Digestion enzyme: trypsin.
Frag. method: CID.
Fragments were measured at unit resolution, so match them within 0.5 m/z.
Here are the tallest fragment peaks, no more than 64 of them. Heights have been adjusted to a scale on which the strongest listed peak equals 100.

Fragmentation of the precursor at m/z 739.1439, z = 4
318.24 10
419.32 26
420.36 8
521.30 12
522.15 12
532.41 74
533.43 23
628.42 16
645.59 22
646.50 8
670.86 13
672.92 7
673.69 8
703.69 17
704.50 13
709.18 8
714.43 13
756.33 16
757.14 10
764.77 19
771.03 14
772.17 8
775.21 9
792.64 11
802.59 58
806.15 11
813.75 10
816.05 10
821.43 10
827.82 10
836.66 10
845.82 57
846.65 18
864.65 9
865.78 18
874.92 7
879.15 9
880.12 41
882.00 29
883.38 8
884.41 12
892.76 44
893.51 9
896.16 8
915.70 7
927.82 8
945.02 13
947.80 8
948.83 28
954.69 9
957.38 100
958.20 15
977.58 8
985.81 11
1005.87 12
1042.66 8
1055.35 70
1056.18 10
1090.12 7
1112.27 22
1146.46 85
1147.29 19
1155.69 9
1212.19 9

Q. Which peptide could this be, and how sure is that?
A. ANLQDSGEQDELLKEIEPVLSILTGGGK
Assignment confidence: 0.99

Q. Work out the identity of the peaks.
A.
y4 318.24
y5 419.32
y5 13C 420.36
y6 532.41
y6 13C 533.43
y7-NH3 628.42
y7 645.59
y7 13C 646.50
y15^2 771.03
y16^2 827.82
y9 845.82
y9 13C 846.65
y17^2 884.41
b16^2 892.76
y18^2 948.83
b17^2 957.38
b18^2 1005.87
b19^2 1055.35
b21-H2O^2 1146.46